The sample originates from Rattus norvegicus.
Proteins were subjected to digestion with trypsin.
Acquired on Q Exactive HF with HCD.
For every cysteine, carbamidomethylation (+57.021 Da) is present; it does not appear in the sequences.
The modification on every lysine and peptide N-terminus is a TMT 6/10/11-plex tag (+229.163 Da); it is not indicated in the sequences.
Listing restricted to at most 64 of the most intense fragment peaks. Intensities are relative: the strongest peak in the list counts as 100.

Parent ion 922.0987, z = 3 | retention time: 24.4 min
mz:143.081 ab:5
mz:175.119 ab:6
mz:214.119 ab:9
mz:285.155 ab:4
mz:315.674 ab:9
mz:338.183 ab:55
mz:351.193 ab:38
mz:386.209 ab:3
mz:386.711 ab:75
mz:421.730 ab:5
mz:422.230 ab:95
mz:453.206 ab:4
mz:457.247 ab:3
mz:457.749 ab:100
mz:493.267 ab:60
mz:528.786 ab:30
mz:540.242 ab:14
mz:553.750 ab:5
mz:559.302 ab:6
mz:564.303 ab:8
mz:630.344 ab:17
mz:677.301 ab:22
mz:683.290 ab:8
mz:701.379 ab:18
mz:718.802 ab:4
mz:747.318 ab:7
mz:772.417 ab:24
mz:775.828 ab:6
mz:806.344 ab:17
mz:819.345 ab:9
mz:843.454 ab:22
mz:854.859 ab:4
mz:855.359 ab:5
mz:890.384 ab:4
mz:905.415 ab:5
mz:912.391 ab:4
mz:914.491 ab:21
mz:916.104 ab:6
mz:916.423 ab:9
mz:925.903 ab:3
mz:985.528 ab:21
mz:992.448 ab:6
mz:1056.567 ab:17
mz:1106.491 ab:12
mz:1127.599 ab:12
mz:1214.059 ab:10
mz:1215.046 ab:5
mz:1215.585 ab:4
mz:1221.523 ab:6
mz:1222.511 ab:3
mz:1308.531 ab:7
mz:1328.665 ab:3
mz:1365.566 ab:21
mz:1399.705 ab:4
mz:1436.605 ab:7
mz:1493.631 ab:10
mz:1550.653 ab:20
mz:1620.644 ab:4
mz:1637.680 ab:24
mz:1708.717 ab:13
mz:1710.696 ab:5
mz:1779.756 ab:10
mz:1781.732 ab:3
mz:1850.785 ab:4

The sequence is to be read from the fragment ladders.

The precursor is at m/z 922.0987, its charge is 3+, and its neutral mass is 2763.274 Da.

From the C-terminus, the y series, with water plus one proton (19.018) as its origin:
y1 175.119: +156.101 = R
y2 338.183: +163.064 = Y
y3 453.206: +115.023 = D
y4 540.242: +87.036 = S
y5 677.301: +137.059 = H
y6 806.344: +129.043 = E
y7 905.415: +99.071 = V
y8 992.448: +87.033 = S
y9 1106.491: +114.043 = N
y10 1221.523: +115.032 = D
y12 1365.566: +144.043 = possibly G + S
y13 1436.605: +71.039 = A
y14 1493.631: +57.026 = G
y15 1550.653: +57.022 = G
y16 1637.680: +87.027 = S
y17 1708.717: +71.037 = A
y18 1779.756: +71.039 = A
y19 1850.785: +71.029 = A
From the last y ion to the intact peptide (MH+): 913.50 = an unresolved gap

The b series goes from the N-terminus, and its starting value is a proton (1.007):
b? 559.302: +558.295 = an unresolved gap
b? 630.344: +71.042 = A
b? 701.379: +71.035 = A
b? 772.417: +71.038 = A
b? 843.454: +71.037 = A
b? 914.491: +71.037 = A
b? 985.528: +71.037 = A
b? 1056.567: +71.039 = A
b? 1127.599: +71.032 = A
b? 1328.665: +201.066 = possibly N + S
b? 1399.705: +71.040 = A

The steps fix [558.295]AAAAAAAASGGA[144.043]DNSVEHSDYR, where a mass stands for residues that they leave open.

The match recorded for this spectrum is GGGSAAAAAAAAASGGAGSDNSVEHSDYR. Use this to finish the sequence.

(tmt)-GGGSA accounts for the 558.295 gap (calc. 558.296).
GS accounts for the 144.043 gap (calc. 144.053).
Calculated mass 2763.265 Da; observed 2763.274 Da.

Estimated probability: 0.99
Ion assignments:
175.119  y1
338.183  y2
453.206  y3
540.242  y4
677.301  y5
806.344  y6
905.415  y7
992.448  y8
1106.491  y9
553.750  y9++
1221.523  y10
1308.531  y11
1365.566  y12
683.290  y12++
1436.605  y13
718.802  y13++
1493.631  y14
747.318  y14++
1550.653  y15
775.828  y15++
1637.680  y16
819.345  y16++
1708.717  y17
854.859  y17++
1779.756  y18
890.384  y18++
1850.785  y19
925.903  y19++
559.302  b5
630.344  b6
701.379  b7
772.417  b8
843.454  b9
914.491  b10
985.528  b11
1056.567  b12
1127.599  b13
1328.665  b16
1399.705  b17
1214.059  b27++
1620.644  y16-NH3
916.104  precursor-H2O+++
916.423  precursor-NH3+++
143.081  int. AA
214.119  int. AAA
285.155  int. AAAA
855.359  y17++ isotope